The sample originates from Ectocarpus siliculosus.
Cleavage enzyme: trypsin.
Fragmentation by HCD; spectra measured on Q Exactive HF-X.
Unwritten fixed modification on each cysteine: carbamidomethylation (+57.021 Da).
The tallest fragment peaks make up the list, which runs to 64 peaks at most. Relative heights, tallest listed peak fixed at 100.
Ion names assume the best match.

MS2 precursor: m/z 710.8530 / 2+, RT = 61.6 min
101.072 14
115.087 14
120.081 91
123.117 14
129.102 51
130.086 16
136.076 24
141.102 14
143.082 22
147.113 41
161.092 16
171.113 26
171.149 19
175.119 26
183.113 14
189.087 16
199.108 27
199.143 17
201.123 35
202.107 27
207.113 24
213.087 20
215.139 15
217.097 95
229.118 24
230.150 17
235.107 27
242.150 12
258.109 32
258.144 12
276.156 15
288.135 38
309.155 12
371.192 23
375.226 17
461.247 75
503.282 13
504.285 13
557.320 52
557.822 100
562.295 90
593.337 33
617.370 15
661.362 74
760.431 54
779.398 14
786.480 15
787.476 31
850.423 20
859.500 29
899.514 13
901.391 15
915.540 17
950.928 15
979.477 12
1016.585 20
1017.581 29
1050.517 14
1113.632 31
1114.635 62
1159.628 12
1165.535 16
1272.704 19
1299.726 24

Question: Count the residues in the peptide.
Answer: The peptide has 14 residues.

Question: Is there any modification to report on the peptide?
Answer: No reportable modification.

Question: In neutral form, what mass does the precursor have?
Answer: It is 1419.691 Da, since (m/z − 1.00728) × 2 gives that value.

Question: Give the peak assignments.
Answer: 147.113 = y1+; 375.226 = y3+; 593.337 = y5+; 779.398 = y7+; 850.423 = y8+; 979.477 = y9+; 1050.517 = y10+; 1165.535 = y11+; 143.082 = b2+; 371.192 = b4+; 129.102 = y1-H2O+; 130.086 = y1-NH3+; 115.087 = a2+; 120.081 = F immonium

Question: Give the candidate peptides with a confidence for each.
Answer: AALDAEAADFAEVK
Posterior probability: 0.95
Could also be: none